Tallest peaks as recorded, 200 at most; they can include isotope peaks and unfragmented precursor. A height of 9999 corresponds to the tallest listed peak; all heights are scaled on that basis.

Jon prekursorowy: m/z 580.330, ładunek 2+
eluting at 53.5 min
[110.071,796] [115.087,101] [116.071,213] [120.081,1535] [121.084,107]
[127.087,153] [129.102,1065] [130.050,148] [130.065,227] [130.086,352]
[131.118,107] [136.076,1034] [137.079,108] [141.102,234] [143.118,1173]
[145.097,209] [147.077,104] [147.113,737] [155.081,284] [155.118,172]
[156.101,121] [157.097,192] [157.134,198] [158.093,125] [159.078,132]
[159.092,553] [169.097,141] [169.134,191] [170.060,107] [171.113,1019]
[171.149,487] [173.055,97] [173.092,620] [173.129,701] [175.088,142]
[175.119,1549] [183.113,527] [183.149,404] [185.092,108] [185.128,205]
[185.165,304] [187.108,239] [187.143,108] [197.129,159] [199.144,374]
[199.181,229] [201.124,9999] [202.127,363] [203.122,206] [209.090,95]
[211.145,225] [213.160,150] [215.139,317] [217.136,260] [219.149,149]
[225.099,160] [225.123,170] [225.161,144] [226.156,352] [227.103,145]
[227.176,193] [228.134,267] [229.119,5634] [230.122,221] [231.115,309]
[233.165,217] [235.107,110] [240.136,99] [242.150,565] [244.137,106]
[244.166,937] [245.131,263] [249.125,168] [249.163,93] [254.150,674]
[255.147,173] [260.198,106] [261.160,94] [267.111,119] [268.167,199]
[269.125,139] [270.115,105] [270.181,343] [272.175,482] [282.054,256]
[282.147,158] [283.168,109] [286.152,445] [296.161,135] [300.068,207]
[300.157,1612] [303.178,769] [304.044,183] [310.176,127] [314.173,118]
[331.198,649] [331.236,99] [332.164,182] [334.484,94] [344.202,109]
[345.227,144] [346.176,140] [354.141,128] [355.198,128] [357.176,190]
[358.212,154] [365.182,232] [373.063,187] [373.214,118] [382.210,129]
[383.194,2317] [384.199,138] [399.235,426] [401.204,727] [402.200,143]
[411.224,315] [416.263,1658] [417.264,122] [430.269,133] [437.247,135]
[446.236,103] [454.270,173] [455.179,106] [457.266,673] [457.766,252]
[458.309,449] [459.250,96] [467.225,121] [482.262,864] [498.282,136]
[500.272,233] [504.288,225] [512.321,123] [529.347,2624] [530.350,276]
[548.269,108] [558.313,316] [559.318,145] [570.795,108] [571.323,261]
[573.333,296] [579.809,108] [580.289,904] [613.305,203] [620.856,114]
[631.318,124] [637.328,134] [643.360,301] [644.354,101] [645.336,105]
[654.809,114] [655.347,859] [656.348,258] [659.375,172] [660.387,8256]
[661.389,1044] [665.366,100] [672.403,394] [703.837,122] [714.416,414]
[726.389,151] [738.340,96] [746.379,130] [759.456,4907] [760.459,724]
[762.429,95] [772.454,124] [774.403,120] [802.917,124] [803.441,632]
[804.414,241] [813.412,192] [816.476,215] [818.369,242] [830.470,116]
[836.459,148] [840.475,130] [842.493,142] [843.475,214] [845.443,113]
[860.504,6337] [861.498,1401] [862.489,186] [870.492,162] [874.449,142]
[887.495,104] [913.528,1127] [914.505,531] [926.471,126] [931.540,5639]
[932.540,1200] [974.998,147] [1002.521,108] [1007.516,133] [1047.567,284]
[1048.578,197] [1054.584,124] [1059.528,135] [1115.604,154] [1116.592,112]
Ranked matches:
* DLATVMILQR - 99%
Calculated mass: 1158.6431 Da
Bonds covered: 8 of 9
Identified fragments: 201.124 = a2+ | 660.387 = y5+ | 860.504 = y7+ | 931.540 = y8+ | 229.119 = b2+ | 759.456 = y6+ | 529.347 = y4+ | 383.194 = b4-H2O+ | 416.263 = y3+ | 300.157 = b3+ | 175.119 = y1+ | 932.540 = y8+ isotope | 913.528 = y8-H2O+ | 661.389 = y5+ isotope | 482.262 = b5-H2O+ | 303.178 = y2+ | 401.204 = b4+ | 760.459 = y6+ isotope | 457.266 = y8-H2O++ | 173.092 = int(AT) | 242.150 = int(LQ) | 286.152 = y2-NH3+ | 399.235 = y3-NH3+ | 202.127 = a2+ isotope | 231.115 = int(VM) | 643.360 = y5-NH3+ | 155.081 = int(AT-H2O) | 530.350 = y4+ isotope | 245.131 = int(MI) | 571.323 = parent-H2O++ | 217.136 = int(MI-CO) | 457.766 = y8-H2O++ isotope | 500.272 = b5+ | 199.181 = int(IL-CO) | 230.122 = b2+ isotope | 843.475 = y7-NH3+ | 145.097 = int(AT-CO) | 203.122 = int(VM-CO) | 185.128 = int(LA) | 613.305 = b6-H2O+ | 157.134 = int(LA-CO) | 227.176 = int(IL) | 332.164 = int(TVM) | 282.147 = b3-H2O+ | 726.389 = b7-H2O+ | 842.493 = y7-H2O+ | 384.199 = b4-H2O+ isotope | 158.093 = y1-NH3+ | 631.318 = b6+ | 512.321 = y4-NH3+ | 417.264 = y3+ isotope | 344.202 = int(VMI)

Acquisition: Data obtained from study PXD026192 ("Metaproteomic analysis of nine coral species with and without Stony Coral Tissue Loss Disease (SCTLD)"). Experimental condition: organism: Meandrina meandrites; material: coral nubbin (tissue with skeleton). Peptides were produced with trypsin as the protease. MS used: Orbitrap Fusion Lumos.